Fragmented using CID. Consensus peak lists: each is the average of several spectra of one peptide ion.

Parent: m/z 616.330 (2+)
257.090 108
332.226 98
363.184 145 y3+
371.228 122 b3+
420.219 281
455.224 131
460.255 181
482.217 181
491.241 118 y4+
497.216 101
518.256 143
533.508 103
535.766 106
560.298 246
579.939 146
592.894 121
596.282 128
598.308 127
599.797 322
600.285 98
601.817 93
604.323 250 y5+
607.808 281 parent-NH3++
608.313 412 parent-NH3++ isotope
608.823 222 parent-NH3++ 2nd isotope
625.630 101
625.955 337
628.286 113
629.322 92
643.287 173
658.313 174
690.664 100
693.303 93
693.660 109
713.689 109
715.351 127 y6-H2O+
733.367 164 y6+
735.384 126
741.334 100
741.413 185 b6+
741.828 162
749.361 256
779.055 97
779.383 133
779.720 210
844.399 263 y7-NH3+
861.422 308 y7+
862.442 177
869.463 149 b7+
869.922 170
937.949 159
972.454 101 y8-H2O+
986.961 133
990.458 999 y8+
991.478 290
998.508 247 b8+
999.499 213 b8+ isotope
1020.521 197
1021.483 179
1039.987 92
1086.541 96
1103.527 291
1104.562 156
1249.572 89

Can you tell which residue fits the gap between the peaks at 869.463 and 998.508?
The two peaks differ by 129.045; this matches glutamate (E), residue mass 129.043.

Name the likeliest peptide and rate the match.
KIEQELQESK
Estimated probability: 99%
Alternative assignments: nothing close

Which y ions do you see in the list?
y3, y4, y5, y6, y7 and y8.

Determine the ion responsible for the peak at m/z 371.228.
m/z 371.228 is b3+: the first 3 residues (KIE), charge 1+.